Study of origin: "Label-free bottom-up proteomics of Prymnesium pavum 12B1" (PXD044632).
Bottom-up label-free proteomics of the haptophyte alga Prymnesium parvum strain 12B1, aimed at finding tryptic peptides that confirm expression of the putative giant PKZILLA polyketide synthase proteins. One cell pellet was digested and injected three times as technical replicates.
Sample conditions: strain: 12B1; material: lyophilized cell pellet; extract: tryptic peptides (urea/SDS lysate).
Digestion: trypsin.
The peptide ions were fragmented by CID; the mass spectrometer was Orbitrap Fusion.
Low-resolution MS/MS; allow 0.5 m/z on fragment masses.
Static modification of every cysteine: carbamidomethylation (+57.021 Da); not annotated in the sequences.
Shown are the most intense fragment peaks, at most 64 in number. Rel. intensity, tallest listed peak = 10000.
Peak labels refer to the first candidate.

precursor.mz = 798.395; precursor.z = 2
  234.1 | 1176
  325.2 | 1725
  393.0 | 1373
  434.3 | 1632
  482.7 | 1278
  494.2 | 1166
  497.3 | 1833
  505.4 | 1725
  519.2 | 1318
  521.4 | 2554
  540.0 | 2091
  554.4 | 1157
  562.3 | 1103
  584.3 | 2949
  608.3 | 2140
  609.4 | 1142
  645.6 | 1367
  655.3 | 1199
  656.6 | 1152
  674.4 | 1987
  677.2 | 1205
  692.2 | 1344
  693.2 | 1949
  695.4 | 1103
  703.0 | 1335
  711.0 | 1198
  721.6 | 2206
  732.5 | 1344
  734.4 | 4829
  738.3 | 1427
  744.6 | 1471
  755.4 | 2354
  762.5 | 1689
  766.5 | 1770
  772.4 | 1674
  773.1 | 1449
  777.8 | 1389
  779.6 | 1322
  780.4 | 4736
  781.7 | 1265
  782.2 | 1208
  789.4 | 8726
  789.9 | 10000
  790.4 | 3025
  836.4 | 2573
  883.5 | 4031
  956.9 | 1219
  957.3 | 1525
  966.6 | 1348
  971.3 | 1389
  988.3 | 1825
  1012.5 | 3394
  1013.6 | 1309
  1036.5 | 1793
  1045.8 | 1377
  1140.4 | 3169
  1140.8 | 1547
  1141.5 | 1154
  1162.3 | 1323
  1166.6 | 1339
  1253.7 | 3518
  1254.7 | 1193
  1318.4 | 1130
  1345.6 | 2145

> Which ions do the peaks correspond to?
y2 +SK (234.1), y4 +AE (434.3), y5 +S (521.4), y6 +S (608.3), y7 +F (755.4), y8 +Q (883.5), y9 +E (1012.5), y10 +Q (1140.4), y11 +L (1253.7), b5 (584.3), b3-H2O (325.2), b6-H2O (695.4), b12-NH3 (1345.6), parent-H2O^2+ (789.4), y6 M+1 (609.4), y9 M+1 (1013.6), y11 M+1 (1254.7)

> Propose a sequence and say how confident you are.
LTQLQEQFSSAESK
Estimated probability: 99%

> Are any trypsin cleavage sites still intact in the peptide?
Zero missed sites.

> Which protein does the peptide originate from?
Formin-like protein (AB1Y20_001360, A0AB34KBH9), residues 1153 to 1166.

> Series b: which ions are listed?
b5.